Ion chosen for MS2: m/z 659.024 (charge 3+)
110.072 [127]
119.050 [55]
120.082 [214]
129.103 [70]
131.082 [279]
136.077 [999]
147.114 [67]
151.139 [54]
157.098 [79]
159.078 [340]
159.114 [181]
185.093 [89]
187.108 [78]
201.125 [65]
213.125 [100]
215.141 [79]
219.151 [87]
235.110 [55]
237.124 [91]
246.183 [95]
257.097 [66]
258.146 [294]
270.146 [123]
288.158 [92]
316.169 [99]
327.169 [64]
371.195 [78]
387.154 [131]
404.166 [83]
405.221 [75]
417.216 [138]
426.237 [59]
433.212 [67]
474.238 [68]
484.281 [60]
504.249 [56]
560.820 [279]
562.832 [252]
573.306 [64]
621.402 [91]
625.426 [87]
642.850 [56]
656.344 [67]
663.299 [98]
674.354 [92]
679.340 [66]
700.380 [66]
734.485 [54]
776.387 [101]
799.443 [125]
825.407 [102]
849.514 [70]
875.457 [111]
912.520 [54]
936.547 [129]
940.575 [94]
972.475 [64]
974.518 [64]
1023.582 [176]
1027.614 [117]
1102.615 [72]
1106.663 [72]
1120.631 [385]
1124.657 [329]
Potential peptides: {"SAVFSVTYPSSDIYLVVK": "99%"}
Protein: Dedicator of cytokinesis protein 8 (DOCK8, Q8NF50)
Species: Homo sapiens
Neutral mass: 1974.050 Da
Stretches of unproven order: S1-A2, S5-Y8, Y14-V16
Interpreted peaks: {"imm(F)": 120.082, "y1-18": 129.103, "a2": 131.082, "imm(Y)": 136.077, "y1": 147.114, "int(PS-28)": 157.098, "b2": 159.078, "int(SV-28)": 159.114, "int(PS)": 185.093, "int(SV)": 187.108, "int(VT)": 201.125, "int(FS)": 235.110, "y2": 246.183, "b3": 258.146, "int(SVT-18)": 270.146, "int(SVT)": 288.158, "int(PSSD)": 387.154, "b4": 405.221, "b5-18": 474.238, "y10^2": 560.820, "b6-18": 573.306, "y5": 621.402, "int(PSSDIY)": 663.299, "b7-18": 674.354, "y6": 734.485, "y7": 849.514, "y8": 936.547, "y9": 1023.582, "y10-18": 1102.615, "y10": 1120.631}

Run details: The sample was obtained from Homo sapiens. Sample details: extract: whole proteome; method: triplex SILAC (light/medium/heavy), basic reversed-phase fractionation, Q Exactive; silac mix: light DMSO, medium lenalidomide 1 uM, heavy lenalidomide 10 uM; fraction: 20. enzyme=trypsin. The fragments were produced by HCD.